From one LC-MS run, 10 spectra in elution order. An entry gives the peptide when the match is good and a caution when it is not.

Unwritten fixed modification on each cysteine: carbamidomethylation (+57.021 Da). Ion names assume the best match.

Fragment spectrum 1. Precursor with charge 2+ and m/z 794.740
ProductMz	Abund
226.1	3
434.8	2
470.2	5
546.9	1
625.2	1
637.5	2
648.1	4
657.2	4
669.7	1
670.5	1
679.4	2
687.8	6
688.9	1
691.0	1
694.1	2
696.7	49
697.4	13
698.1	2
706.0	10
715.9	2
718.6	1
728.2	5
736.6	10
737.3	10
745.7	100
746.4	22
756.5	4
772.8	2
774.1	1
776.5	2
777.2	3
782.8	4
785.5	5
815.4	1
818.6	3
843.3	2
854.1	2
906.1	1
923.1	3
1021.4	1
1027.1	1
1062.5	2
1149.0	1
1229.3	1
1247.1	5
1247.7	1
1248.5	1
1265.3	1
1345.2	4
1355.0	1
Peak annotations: nothing assigned
Ranking: unassigned

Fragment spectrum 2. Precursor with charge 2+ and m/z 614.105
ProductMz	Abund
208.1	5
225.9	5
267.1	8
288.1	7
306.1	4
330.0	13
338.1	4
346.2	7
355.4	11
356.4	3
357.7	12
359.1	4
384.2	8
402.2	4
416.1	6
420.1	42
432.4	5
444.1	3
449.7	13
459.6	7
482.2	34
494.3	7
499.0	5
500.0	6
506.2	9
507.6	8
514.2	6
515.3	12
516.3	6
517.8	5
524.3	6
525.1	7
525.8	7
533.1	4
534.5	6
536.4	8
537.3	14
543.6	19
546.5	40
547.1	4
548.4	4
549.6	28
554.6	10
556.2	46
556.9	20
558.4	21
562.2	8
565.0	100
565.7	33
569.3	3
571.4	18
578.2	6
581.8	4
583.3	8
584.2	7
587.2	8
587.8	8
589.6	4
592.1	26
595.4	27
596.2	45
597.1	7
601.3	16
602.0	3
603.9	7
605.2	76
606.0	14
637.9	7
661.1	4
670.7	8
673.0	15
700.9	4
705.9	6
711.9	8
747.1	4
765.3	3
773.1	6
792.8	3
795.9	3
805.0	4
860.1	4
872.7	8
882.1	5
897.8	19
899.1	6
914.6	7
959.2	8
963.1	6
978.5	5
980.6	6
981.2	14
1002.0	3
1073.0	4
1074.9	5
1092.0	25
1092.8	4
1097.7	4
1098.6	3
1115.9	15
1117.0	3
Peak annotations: nothing assigned
Ranking: unassigned

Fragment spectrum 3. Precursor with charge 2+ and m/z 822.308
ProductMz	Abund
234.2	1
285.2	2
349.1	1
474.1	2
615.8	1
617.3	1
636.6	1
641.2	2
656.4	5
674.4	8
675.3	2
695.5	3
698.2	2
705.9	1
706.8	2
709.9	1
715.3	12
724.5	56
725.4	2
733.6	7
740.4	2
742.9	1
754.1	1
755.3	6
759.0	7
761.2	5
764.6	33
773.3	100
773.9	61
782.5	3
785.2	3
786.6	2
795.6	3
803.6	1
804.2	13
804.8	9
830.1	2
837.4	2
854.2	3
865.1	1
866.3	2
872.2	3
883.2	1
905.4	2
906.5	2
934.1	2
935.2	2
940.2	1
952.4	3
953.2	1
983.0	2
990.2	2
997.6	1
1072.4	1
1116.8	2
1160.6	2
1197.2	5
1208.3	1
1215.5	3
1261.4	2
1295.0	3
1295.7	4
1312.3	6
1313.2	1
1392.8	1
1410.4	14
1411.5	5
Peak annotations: 474.1 b4-H3PO4, 641.2 b5-H3PO4, 674.4 y6, 675.3 y6 M+1, 698.2 b6-H3PO4, 761.2 y7, 773.3 p-H3PO4^2, 785.2 b7-H3PO4, 872.2 b8-H3PO4, 1197.2 b11-H3PO4, 1312.3 b12-H3PO4, 1313.2 b12-H3PO4 M+1, 1410.4 b12, 1411.5 b12 M+1
Ranking:
  (-17.03)-QRS(+79.97)HS(+79.97)GSSPEVDSK (confidence 0.98)
Theoretical neutral mass: 1642.6026 Da; Share of listed intensity explained: 35%

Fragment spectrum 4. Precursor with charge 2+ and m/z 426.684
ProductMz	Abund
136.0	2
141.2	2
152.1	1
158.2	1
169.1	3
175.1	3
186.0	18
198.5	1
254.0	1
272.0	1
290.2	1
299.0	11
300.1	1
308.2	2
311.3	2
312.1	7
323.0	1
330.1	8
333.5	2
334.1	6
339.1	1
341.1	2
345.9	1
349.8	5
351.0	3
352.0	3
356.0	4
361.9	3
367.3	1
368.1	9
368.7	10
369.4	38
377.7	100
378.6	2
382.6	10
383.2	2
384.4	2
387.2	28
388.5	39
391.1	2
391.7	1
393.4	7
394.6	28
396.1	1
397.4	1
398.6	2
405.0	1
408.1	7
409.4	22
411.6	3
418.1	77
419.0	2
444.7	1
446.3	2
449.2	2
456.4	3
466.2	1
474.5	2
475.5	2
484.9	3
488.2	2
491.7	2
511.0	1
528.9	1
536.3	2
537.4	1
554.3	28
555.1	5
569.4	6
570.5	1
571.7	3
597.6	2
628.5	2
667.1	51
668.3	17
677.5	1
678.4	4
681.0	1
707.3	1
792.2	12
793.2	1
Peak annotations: 169.1 b2-NH3, 175.1 y1, 186.0 b2, 299.0 b3, 334.1 y5^2, 368.1 b4-H3PO4, 377.7 p-H3PO4^2, 387.2 y3, 418.1 p-H2O^2, 554.3 y4, 555.1 y4 M+1, 569.4 y5-H3PO4, 570.5 y5-H3PO4 M+1, 667.1 y5, 668.3 y5 M+1
Ranking:
  ANLS(+79.97)PDR (confidence 0.90)
Theoretical neutral mass: 851.3538 Da; Share of listed intensity explained: 55%

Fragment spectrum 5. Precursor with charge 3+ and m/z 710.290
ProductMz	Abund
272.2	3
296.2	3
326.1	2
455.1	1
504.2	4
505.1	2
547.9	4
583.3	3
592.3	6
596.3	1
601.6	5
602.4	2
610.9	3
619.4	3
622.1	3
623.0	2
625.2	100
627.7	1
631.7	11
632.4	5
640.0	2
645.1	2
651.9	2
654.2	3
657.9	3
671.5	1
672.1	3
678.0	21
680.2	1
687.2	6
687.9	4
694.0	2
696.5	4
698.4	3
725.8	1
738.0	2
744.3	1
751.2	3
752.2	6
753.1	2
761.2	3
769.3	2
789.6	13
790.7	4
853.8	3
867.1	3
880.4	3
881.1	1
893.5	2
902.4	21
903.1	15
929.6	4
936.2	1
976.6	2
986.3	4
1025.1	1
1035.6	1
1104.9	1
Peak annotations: 272.2 y2, 547.9 y9^2, 625.2 b13-H3PO4^2 or y17-H3PO4^3, 631.7 y11^2, 678.0 p-H3PO4^3, 696.5 y12^2, 789.6 y14^2, 880.4 b17-H3PO4^2, 902.4 y16^2
Ranking:
  ASS(+79.97)PEGEEPASPQQSKS(+79.97)PR (confidence 0.65)
  ASS(+79.97)PEGEEPASPQQS(+79.97)KSPR (confidence 0.15)
  AS(+79.97)SPEGEEPASPQQSKS(+79.97)PR (confidence 0.10)

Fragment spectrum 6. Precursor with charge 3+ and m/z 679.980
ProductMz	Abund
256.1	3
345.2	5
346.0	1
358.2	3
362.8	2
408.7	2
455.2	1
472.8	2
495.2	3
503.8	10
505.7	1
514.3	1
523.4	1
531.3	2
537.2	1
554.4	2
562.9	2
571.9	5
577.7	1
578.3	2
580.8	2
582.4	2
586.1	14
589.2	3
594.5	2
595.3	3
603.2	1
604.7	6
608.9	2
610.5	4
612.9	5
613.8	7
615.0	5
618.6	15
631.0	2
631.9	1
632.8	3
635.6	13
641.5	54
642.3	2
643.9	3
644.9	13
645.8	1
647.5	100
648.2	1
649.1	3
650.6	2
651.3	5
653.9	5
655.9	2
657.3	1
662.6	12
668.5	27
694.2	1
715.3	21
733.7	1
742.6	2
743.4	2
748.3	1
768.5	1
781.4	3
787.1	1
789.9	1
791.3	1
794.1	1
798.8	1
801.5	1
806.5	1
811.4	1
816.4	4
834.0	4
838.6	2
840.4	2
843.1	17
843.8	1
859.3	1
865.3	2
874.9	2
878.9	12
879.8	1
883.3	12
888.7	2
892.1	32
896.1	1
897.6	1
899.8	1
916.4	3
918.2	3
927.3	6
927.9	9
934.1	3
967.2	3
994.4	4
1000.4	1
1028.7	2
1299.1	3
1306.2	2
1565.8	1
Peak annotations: 256.1 b3, 345.2 y3, 503.8 y9^2, 554.4 b6, 578.3 y10-H2O^2, 586.1 y17-H3PO4^3, 618.6 y17^3 or y18-H3PO4^3, 635.6 y11-NH3^2, 641.5 y6, 642.3 y6 M+1, 643.9 y11^2, 647.5 p-H3PO4^3, 651.3 b7, 843.1 y16-H3PO4^2 or y15^2, 865.3 b9, 883.3 y16-H2O^2 or y16-NH3^2, 892.1 y16^2, 927.9 y17^2
Ranking:
  SPAPSNPTLS(+79.97)PST(+79.97)PAKTPK (confidence 0.70)
  SPAPSNPTLS(+79.97)PS(+79.97)TPAKTPK (confidence 0.20)

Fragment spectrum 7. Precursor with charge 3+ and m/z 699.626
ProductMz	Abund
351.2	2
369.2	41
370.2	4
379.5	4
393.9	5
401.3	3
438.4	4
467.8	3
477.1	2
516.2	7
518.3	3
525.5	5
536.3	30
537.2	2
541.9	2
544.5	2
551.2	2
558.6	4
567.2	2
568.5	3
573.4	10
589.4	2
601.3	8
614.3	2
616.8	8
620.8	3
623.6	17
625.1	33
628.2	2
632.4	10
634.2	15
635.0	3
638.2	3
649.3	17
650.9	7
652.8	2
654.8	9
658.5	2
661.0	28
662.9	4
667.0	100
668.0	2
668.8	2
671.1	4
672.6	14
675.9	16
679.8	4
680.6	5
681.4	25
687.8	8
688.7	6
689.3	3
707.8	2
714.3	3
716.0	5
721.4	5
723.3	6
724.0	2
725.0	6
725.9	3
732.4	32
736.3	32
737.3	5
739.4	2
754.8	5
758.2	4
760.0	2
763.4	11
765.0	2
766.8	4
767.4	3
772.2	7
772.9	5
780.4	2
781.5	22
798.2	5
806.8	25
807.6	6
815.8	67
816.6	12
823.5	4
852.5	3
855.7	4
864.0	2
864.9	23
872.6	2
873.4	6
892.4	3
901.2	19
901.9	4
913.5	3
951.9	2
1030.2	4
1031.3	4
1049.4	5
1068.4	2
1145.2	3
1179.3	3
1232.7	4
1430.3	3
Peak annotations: 369.2 y3, 536.3 y4, 537.2 y4 M+1, 573.4 b9^2, 616.8 b10^2, 632.4 b11-H3PO4^2 or y5-NH3, 638.2 y6-H3PO4, 649.3 y5, 667.0 p-H3PO4^3, 675.9 b12-H3PO4^2, 679.8 y11^2, 681.4 b11^2, 714.3 y12-H3PO4^2, 725.0 b12^2, 732.4 b13-H3PO4^2, 736.3 y6, 737.3 y6 M+1, 763.4 y12^2, 767.4 y7-H3PO4, 781.5 b13^2, 806.8 y13^2, 815.8 b14-H3PO4^2, 864.9 b14^2 or b15-H3PO4^2
Ranking:
  RLSQSS(+79.97)YQDSESLS(+79.97)PPR (confidence 0.45)
  RLS(+79.97)QSSYQDSESLS(+79.97)PPR (confidence 0.40)
  RLSQS(+79.97)SYQDSESLS(+79.97)PPR (confidence 0.10)

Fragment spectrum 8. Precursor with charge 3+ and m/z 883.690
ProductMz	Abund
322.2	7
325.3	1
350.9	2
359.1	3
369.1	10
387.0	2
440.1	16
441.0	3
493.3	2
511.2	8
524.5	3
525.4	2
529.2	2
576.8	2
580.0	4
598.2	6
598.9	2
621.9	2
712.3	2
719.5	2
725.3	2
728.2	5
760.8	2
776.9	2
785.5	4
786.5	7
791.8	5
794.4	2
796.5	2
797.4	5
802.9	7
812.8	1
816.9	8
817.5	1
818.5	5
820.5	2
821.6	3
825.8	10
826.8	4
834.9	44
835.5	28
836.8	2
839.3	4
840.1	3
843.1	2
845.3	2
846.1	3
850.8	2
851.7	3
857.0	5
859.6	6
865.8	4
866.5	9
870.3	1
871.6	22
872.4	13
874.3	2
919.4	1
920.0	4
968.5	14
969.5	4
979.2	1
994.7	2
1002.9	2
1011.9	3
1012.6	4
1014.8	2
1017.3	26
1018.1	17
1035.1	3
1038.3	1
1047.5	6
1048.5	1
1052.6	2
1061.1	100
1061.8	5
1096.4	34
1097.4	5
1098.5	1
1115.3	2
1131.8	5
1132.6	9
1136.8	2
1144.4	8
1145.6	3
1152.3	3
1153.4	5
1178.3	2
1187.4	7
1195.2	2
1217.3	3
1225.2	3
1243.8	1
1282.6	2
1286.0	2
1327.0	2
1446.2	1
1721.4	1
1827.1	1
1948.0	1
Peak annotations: 359.1 a3, 369.1 b3-H2O, 440.1 b4-H2O, 441.0 b4-H2O M+1, 511.2 b5-H2O, 576.8 y9^2, 598.2 b6-H2O, 712.3 y12^2, 794.4 b8-H2O, 818.5 b17-H2O^2, 834.9 y15-H3PO4^2 or y23-H2O^3, 866.5 b9-NH3, 968.5 y18-H3PO4^2, 1002.9 b20-H3PO4^2, 1011.9 y19-H3PO4^2, 1012.6 b10, 1017.3 y18^2, 1047.5 y20-H3PO4^2, 1061.1 y19^2, 1096.4 y20^2, 1152.3 y9, 1153.4 y10-H3PO4
Ranking:
  EEQAASPVAEDVGDVGVS(+79.97)S(+79.97)DDEKR (confidence 0.90)
Theoretical neutral mass: 2648.0528 Da; Share of listed intensity explained: 50%

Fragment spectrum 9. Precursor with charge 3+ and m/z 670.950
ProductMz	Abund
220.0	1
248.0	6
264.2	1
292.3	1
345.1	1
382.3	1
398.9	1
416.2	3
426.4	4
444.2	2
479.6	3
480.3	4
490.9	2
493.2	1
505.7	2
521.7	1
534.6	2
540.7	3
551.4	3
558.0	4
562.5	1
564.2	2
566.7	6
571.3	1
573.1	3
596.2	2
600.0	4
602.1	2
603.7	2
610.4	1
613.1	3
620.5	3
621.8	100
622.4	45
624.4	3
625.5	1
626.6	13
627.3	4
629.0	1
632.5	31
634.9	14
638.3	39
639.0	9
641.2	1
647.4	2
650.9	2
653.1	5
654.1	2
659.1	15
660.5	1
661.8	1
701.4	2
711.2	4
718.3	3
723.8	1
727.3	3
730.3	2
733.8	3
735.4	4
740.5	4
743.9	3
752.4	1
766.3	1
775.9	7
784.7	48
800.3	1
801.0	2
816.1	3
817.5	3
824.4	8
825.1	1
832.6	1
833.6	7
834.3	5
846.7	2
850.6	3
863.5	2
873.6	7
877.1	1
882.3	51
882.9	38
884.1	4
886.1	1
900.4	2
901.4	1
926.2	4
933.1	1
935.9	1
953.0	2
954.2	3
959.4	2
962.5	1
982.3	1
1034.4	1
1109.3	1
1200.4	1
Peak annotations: 248.0 b2, 444.2 b4, 480.3 y9^2, 551.4 y5, 620.5 y6-H3PO4, 638.3 p-H3PO4^3, 647.4 b13^2, 650.9 y12^2, 718.3 y6, 735.4 y15-H3PO4^2, 784.7 y15^2, 833.6 y17-H3PO4^2, 882.3 y17^2
Ranking:
  CSPVPGLSSS(+79.97)PSGS(+79.97)PLHGK (confidence 0.50)
  CSPVPGLS(+79.97)SSPSGS(+79.97)PLHGK (confidence 0.25)
  CSPVPGLSS(+79.97)SPSGS(+79.97)PLHGK (confidence 0.20)

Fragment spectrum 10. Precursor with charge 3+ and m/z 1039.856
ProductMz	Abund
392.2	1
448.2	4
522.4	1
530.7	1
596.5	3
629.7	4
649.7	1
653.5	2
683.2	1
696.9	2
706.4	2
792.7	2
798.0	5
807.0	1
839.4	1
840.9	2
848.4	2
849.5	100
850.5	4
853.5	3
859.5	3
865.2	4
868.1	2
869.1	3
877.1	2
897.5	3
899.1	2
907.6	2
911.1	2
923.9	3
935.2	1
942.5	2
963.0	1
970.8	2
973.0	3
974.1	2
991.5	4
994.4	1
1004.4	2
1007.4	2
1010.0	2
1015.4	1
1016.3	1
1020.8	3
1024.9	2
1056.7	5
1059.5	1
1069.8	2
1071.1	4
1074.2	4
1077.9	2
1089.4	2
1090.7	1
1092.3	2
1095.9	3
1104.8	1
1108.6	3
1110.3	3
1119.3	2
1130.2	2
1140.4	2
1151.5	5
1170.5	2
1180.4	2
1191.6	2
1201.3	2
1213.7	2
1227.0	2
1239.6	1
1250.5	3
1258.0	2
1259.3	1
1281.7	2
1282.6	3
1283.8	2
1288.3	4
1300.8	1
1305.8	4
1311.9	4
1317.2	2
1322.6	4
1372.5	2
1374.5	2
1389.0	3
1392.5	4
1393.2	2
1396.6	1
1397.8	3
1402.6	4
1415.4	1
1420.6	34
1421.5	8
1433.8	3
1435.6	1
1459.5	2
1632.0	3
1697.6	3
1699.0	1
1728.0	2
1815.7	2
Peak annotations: nothing assigned
Ranking: none found

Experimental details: The biological material was derived from Mus musculus. Recorded for this sample: run type: fraction series; material: testis; extract: phosphopeptides, SCX-IMAC enrichment; fraction: 5. The peptides come from proteins digested with trypsin. The mass spectrometer used was LTQ Orbitrap, with CID as the fragmentation method. Fragment tolerance: 0.5 m/z.